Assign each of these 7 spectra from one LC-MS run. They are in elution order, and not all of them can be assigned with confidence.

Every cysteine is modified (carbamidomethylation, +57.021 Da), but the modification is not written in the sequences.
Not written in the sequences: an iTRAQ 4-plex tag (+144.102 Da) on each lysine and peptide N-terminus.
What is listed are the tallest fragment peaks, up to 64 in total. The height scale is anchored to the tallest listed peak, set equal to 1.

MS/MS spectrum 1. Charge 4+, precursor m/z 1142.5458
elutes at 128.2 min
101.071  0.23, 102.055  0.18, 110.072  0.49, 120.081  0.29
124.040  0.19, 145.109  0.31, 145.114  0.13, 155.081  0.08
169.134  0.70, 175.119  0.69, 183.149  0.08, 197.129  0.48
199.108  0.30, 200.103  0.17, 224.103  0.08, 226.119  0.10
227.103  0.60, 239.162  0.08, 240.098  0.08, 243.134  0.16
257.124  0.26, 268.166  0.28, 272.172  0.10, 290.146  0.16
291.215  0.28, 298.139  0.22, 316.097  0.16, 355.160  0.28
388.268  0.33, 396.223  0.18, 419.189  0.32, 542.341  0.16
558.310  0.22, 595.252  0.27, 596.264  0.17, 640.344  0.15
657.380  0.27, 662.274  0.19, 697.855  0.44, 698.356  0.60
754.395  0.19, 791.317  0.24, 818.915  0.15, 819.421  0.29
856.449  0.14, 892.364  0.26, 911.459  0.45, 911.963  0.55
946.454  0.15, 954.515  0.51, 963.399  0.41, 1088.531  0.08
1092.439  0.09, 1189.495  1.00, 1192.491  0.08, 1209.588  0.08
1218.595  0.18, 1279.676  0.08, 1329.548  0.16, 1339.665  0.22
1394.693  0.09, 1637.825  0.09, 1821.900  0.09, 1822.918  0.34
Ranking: {"EQRVPAEPLDDLEGQPEQTGTLEVPVAQGM[+15.9949]PEATEQDEDR via the M+3 peak": 0.80}
Precursor neutral mass: 4566.154 Da (M+3 peak)
Matched peaks:
1189.495: y10
175.119: y1
698.356: b11(2+) iso1
911.963: b15(2+) iso1
954.515: b7
911.459: b15(2+)
697.855: b11(2+)
963.399: y8
1822.918: b15 iso1
419.189: y3
145.109: whole tag
819.421: b13(2+) iso1
355.160: internal QPE
268.166: internal VPA
595.252: y10(2+)
657.380: b4
257.124: internal AQG
892.364: y7
791.317: y6
101.071: imm Q
298.139: internal PAE
558.310: b3
754.395: b12(2+)
662.274: y5
396.223: internal PVAQ
102.055: imm E
290.146: y2
1329.548: y12-CH4SO
818.915: b13(2+)
640.344: b10(2+)
1394.693: b11
1821.900: b15
1092.439: y9
1088.531: b18(2+)
1209.588: b21-NH3(2+)
1279.676: b10

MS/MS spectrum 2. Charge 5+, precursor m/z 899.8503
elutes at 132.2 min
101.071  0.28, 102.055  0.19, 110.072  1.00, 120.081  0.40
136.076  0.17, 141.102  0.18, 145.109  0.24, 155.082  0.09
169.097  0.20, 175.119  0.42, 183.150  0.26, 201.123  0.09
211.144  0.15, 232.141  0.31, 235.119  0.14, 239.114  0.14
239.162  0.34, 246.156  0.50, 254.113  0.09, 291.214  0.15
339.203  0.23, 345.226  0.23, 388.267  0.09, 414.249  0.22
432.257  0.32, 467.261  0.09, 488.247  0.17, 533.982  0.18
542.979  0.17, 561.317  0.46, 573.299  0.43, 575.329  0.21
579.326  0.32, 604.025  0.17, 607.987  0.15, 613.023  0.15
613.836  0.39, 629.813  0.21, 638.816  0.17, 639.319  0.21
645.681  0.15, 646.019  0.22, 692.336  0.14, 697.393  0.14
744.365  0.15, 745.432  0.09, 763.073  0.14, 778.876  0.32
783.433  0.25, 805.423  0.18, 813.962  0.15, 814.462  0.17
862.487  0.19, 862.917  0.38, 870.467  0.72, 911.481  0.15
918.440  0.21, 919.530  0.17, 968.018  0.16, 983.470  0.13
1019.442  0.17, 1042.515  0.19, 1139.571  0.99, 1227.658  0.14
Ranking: {"SISFPEVPRS[+79.9663]PKQIPSSPLQQPAS[+79.9663]PNHPGDSPLPTEAR via the M+1 peak": 0.80, "SISFPEVPRS[+79.9663]PKQIPSS[+79.9663]PLQQPASPNHPGDSPLPTEAR via the M+1 peak": 0.15}
Protein's organism: Mus musculus
Precursor neutral mass: 4494.215 Da (M+1 peak)
Matched peaks (best match):
110.072: imm H
1139.571: y11
870.467: y8
246.156: y2
561.317: b4-H2O
573.299: y5
175.119: y1
120.081: imm F
613.836: b10-H3PO4(2+)
862.917: y17-H3PO4(2+)
579.326: b4
778.876: y15-H3PO4(2+)
432.257: b3
232.141: b1
101.071: imm Q
183.150: internal IP-CO
783.433: y7
145.109: whole tag
345.226: b2
339.203: internal QIP
646.019: b14(3+) iso1
414.249: b3-H2O
629.813: y12-H2O(2+)
639.319: y12(2+) iso1
169.097: internal PA
1042.515: y10
862.487: b13-H3PO4(2+)
102.055: imm E
805.423: b6
141.102: internal PA-CO
638.816: y12(2+)
968.018: b14(2+)
211.144: internal IP
607.987: b13(3+)
645.681: b14(3+)
911.481: b13(2+)
744.365: y14(2+)
235.119: internal HP
201.123: internal IS
467.261: internal PLQQ
155.082: internal PG

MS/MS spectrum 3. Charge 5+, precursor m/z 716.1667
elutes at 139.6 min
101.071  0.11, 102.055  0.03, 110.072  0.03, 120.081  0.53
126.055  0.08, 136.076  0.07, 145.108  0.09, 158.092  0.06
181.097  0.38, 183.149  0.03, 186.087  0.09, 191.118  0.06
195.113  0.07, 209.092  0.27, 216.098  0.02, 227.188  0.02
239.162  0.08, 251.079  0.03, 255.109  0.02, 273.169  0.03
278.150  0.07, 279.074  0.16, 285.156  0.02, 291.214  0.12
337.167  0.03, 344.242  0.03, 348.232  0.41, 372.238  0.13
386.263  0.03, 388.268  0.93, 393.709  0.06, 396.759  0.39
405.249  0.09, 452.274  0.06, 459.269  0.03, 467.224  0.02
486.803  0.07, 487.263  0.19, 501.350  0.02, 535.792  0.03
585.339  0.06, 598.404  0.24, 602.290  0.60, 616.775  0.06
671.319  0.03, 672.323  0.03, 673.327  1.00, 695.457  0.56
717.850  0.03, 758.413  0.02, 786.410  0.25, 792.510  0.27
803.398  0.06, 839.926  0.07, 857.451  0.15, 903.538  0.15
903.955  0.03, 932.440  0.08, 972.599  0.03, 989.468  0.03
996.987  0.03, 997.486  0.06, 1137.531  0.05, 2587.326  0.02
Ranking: {"GAVDDAIAFGEKTDQEGLNASQPT[+79.9663]PPPLPK via the M+1 peak": 0.85, "GAVDDAIAFGEKTDQEGLN[+0.9840]ASQPT[+79.9663]PPPLPK": 0.10}
Protein's organism: Mus musculus
Precursor neutral mass: 3575.797 Da (M+1 peak)
Matched peaks (best match):
673.327: b6
388.268: y2
602.290: b5
695.457: y5
120.081: imm F
348.232: y5(2+)
396.759: y6(2+)
792.510: y6
786.410: b7
598.404: y4
487.263: b4
279.074: internal PT[+79.9663]
857.451: b8
372.238: b3
291.214: y1
101.071: imm Q
405.249: internal PPPL
186.087: internal NA
145.108: whole tag
195.113: internal PP
839.926: b14(2+)
486.803: y8-H3PO4(2+)
997.486: b17(2+) iso1
158.092: internal NA-CO
344.242: a3
972.599: y8-H3PO4
273.169: b2
535.792: y8(2+)
251.079: internal PT[+79.9663]-CO
102.055: imm E
459.269: a4
996.987: b17(2+)
903.955: b15(2+)
285.156: internal GLN
216.098: internal SQ
758.413: a7
501.350: y3

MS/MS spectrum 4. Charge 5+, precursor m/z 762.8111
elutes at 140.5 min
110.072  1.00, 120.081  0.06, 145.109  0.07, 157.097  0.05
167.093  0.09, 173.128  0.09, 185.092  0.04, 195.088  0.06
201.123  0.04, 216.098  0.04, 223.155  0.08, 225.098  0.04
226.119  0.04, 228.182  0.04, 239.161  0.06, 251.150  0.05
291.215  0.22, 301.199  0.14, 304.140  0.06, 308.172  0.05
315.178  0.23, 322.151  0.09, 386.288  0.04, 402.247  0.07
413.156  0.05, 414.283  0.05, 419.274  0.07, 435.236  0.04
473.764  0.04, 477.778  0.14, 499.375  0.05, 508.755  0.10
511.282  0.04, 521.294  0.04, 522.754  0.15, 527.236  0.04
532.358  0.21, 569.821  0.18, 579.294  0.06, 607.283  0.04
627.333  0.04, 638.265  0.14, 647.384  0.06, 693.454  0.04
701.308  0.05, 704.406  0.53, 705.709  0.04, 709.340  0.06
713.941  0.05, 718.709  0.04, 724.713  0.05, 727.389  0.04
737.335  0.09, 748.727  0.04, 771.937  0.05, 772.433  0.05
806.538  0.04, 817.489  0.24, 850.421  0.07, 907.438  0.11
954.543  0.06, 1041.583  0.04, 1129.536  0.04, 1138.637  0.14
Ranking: {"TS[+79.9663]PQVLGHILKPGTTESGALSLDPSHIGDLQK via the M+1 peak": 0.75, "T[+79.9663]SPQVLGHILKPGTTESGALSLDPSHIGDLQK via the M+1 peak": 0.20}
Protein's organism: Mus musculus
Precursor neutral mass: 3809.019 Da (M+1 peak)
Matched peaks (best match):
110.072: imm H
704.406: y5
817.489: y6
315.178: b2-H3PO4
291.215: y1
532.358: y3
569.821: y9(2+)
522.754: b8(2+)
477.778: y7(2+)
1138.637: y9
638.265: b4
907.438: b7
737.335: b5
173.128: internal LS-CO
322.151: internal PSH
167.093: internal GH-CO
223.155: internal HI-CO
419.274: y2
145.109: whole tag
850.421: b6
402.247: y2-NH3
709.340: a5
647.384: y4
579.294: b9(2+)
954.543: y7
195.088: internal GH
304.140: internal PSH-H2O
308.172: internal LGH
251.150: internal HI
499.375: internal ILK
772.433: b11(2+) iso1
771.937: b11(2+)
724.713: b18(3+)
413.156: b2
157.097: internal PS-CO
185.092: internal PS
201.123: internal LS
727.389: y12(2+)
225.098: internal SH
607.283: internal PSHIGD
386.288: internal LK
216.098: internal SGA
226.119: internal PQ
435.236: internal PSHI
1041.583: y8
705.709: b17(3+)
521.294: y8(2+)
627.333: y10(2+)
473.764: b8-H3PO4(2+)

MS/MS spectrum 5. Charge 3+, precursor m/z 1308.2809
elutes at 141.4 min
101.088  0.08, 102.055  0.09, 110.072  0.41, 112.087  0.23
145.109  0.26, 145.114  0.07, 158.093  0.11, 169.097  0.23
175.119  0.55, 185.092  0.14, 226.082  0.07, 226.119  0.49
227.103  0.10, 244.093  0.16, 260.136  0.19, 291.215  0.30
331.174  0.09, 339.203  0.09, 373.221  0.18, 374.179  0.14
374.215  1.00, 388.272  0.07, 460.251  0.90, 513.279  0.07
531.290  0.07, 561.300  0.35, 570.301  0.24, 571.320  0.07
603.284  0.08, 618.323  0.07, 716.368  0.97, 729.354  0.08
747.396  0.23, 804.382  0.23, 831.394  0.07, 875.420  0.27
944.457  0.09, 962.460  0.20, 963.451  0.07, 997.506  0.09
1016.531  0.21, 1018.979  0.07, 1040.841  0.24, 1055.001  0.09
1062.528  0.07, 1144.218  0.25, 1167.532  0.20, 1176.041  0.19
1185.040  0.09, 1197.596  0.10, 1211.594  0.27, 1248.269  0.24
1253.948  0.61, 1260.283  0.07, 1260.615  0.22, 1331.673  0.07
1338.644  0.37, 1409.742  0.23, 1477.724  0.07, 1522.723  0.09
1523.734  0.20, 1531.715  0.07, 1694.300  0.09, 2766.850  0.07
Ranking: {"DISASEGASPASLM[+15.9949]AMGTTSPQLSLSSS[+79.9663]PTASVTPSTR via the M+2 peak": 0.30, "DISASEGASPAS[+79.9663]LM[+15.9949]AMGTTSPQLSLSSSPTASVTPSTR via the M+2 peak": 0.15, "DISASEGASPASLM[+15.9949]AMGTTS[+79.9663]PQLSLSSSPTASVTPSTR via the M+2 peak": 0.15, "DISASEGASPASLM[+15.9949]AMGTTSPQLSLSS[+79.9663]SPTASVTPSTR via the M+2 peak": 0.05}
Precursor neutral mass: 3921.821 Da (M+2 peak)
Matched peaks (best match):
460.251: b3
175.119: y1
561.300: y5
875.420: b8
145.109: whole tag
804.382: b7
112.087: imm R-NH3
747.396: y7
1016.531: y10
962.460: b9
1523.734: y30(2+)
260.136: b1
373.221: b2
158.093: y1-NH3
944.457: b9-H2O
102.055: imm E
339.203: internal PQL
729.354: b6-H2O
1477.724: b14
531.290: b4
618.323: b5
513.279: b4-H2O

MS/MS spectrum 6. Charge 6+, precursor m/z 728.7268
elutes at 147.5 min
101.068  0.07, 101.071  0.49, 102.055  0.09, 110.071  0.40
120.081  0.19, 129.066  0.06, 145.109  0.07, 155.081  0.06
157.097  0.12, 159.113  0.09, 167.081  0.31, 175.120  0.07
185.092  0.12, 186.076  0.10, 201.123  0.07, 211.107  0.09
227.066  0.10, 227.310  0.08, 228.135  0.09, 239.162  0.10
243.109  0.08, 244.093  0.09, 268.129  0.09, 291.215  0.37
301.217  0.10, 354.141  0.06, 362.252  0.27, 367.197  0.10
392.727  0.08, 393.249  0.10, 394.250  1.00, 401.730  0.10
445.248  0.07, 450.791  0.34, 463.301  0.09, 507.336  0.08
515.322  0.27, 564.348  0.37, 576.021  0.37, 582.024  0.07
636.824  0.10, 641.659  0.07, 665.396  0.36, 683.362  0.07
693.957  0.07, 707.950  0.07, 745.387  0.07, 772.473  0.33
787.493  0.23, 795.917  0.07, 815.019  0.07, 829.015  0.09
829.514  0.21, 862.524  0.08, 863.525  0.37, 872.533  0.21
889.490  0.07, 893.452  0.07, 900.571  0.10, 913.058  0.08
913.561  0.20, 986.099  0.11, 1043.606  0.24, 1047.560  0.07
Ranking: {"KALADLIEKELSVQDQPSLS[+79.9663]PTSLQNASSHTTTAK via the M+2 peak": 0.65, "KALADLIEKELSVQDQPS[+79.9663]LSPTSLQNASSHTTTAK via the M+2 peak": 0.20, "KALADLIEKELSVQDQPSLSPT[+79.9663]SLQNASSHTTTAK via the M+2 peak": 0.05}
Protein's organism: Mus musculus
Precursor neutral mass: 4366.317 Da (M+2 peak)
Matched peaks (best match):
394.250: b5(2+)
101.071: imm Q
110.071: imm H
863.525: b12-H2O(2+)
564.348: y4
291.215: y1
665.396: y5
450.791: b6(2+)
772.473: b10(2+)
167.081: internal PS-H2O
362.252: y2
515.322: b10(3+)
1043.606: b15(2+)
787.493: b5
829.514: b11(2+) iso1
872.533: b12(2+)
913.561: b13-NH3(2+)
185.092: internal PS
157.097: internal PS-CO
986.099: b14(2+)
900.571: b6
301.217: b3(2+)
401.730: y6(2+)
636.824: y11-NH3(2+)
244.093: internal QD
829.015: b11(2+)
228.135: internal VQ
463.301: y3
102.055: imm E
243.109: internal QN
913.058: b13-H2O(2+)
507.336: b7(2+)
392.727: y6-H2O(2+)
582.024: b12(3+)
707.950: b9(2+)
145.109: whole tag
795.917: y14(2+)
1047.560: y9
745.387: y13(2+)
889.490: y7
445.248: y7(2+)
201.123: internal LS

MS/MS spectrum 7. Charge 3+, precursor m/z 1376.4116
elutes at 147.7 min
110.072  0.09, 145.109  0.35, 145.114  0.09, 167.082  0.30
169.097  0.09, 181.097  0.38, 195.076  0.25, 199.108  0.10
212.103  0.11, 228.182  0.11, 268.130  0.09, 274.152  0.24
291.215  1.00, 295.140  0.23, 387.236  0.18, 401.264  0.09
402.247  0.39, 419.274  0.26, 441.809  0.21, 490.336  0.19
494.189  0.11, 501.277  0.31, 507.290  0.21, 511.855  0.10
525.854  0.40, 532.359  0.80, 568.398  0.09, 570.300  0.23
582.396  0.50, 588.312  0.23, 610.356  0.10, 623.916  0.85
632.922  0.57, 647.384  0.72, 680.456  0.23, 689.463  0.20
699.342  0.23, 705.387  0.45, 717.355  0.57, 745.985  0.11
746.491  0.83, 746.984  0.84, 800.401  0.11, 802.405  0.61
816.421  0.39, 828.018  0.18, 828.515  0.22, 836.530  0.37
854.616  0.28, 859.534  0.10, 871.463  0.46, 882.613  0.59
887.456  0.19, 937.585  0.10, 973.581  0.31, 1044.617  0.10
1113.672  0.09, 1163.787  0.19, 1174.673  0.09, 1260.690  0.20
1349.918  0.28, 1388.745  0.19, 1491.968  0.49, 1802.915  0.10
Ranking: {"RKPVLPALTINPT[+79.9663]IAEGPSPTSEGASEANLVDLQK via the M+1 peak": 0.75, "RKPVLPALTINPTIAEGPS[+79.9663]PTSEGASEANLVDLQK via the M+1 peak": 0.20}
Protein's organism: Mus musculus
Precursor neutral mass: 4126.213 Da (M+1 peak)
Matched peaks (best match):
291.215: y1
623.916: b9-H2O(2+)
746.491: b11(2+)
532.359: y3
647.384: y4
882.613: b5
632.922: b9(2+)
582.396: b8(2+)
1491.968: b11
525.854: b7(2+)
402.247: y2-NH3
181.097: internal PT-H2O
836.530: b13-H3PO4(2+)
145.109: whole tag
973.581: y7
854.616: a5
419.274: y2
680.456: b10-H2O(2+)
441.809: b5(2+)
689.463: b10(2+)
1260.690: y10
1388.745: y12
1163.787: b8
490.336: b6(2+)
212.103: internal NP
199.108: internal PT
859.534: y6
1802.915: y16
1044.617: y8
610.356: internal PALTIN
169.097: internal PA
401.264: y2-H2O
1113.672: b19-H3PO4(2+)

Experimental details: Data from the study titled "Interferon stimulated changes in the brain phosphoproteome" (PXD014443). Biological source: Mus musculus. Sample details: material: primary astrocytes; extract: singly phosphorylated peptides; fraction: 2. Protease used: trypsin. Data were collected on Q Exactive.